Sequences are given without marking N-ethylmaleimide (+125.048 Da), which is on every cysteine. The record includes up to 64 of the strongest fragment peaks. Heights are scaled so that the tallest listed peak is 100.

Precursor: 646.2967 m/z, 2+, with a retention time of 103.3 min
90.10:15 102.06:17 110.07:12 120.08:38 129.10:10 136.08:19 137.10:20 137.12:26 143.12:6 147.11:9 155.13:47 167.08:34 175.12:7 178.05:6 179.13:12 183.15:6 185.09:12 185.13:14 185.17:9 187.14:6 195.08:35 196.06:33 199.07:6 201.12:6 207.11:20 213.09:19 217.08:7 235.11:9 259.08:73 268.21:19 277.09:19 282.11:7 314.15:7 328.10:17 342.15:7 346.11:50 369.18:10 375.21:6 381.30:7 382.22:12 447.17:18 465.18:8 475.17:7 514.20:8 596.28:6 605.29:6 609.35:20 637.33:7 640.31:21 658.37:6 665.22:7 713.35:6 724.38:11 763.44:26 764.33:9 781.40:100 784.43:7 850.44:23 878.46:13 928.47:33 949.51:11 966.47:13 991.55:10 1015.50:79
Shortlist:
1. EM[+15.9949]SFGDCLIK[+8.0142] (99%)
PTMs: oxidation on M2 and a heavy SILAC label on K10
Formula: C49[13C]6H86N10[15N]2O19S2
Precursor error: +5.6 ppm
Intensity explained: 53%
Cleavages seen: 8 of 9
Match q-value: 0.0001
Measured neutral mass: 1290.579 Da
Stretches of unproven order: E1-M2
Fragment ions: 155.13 -> y1 | 268.21 -> y2 | 381.30 -> y3 | 609.35 -> y4 | 724.38 -> y5 | 781.40 -> y6 | 928.47 -> y7 | 1015.50 -> y8 | 277.09 -> b2 | 137.12 -> y1-H2O | 213.09 -> b2-CH4SO | 259.08 -> b2-H2O | 346.11 -> b3-H2O | 665.22 -> b6-H2O | 102.06 -> a1 | 207.11 -> int SF-CO | 235.11 -> int SF | 314.15 -> int CL-CO | 342.15 -> int CL | 514.20 -> int GDCL | 120.08 -> imm. F

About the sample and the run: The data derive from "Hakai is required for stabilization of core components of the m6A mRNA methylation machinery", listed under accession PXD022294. Species: Drosophila melanogaster. Sample details: strain: S2R+; material: cells; silac mix: Hakai knockdown (heavy) vs lacZ control knockdown (light), forward. Digested with trypsin. Tandem mass spectra were obtained on Q Exactive Plus by means of HCD fragmentation.